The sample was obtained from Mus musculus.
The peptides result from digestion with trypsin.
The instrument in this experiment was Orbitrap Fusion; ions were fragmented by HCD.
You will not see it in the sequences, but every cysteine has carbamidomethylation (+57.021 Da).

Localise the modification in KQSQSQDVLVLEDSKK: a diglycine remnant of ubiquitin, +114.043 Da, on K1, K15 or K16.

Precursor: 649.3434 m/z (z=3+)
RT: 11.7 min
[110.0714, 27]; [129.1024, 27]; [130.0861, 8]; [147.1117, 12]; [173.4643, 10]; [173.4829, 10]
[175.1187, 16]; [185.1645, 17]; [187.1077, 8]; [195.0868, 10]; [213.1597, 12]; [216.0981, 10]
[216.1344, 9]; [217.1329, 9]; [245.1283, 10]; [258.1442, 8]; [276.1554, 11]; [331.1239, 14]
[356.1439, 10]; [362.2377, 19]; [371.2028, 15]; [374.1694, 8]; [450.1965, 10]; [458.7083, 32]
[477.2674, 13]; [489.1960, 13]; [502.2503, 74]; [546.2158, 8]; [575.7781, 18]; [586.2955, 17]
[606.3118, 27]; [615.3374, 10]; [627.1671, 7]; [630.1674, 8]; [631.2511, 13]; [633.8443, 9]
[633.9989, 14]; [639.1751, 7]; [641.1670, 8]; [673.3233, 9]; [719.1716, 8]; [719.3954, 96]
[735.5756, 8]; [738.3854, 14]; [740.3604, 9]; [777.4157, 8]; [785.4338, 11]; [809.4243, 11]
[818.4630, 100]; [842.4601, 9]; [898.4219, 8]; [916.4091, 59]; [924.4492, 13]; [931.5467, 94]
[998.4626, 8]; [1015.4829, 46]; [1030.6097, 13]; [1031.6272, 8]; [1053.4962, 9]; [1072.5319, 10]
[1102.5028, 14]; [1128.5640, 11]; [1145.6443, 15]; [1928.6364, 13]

y6 at 719.3954, y7 at 818.4630 and y8 at 931.5467 will fit K1 but will not fit K15. K1 fits y6 at 719.3954, y7 at 818.4630 and y8 at 931.5467; the alternative, K16, fails to. Answer: K1 (K[GG]QSQSQDVLVLEDSKK).

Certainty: 0.99
Labelled peaks:
| m/z | ion |
|---|---|
| 129.1024 | y1-H2O |
| 130.0861 | y1-NH3 |
| 147.1117 | y1 |
| 185.1645 | int. VL-CO |
| 213.1597 | int. VL |
| 216.0981 | int. QS |
| 216.1344 | int. SK |
| 331.1239 | int. SQD |
| 362.2377 | y3 |
| 371.2028 | b2 |
| 450.1965 | b7-NH3++ |
| 458.7083 | b7++ |
| 477.2674 | y4 |
| 586.2955 | b4 |
| 606.3118 | y5 |
| 673.3233 | b5 |
| 719.3954 | y6 |
| 818.4630 | y7 |
| 916.4091 | b7 |
| 931.5467 | y8 |
| 998.4626 | b8-NH3 |
| 1015.4829 | b8 |
| 1030.6097 | y9 |
| 1128.5640 | b9 |
| 1145.6443 | y10 |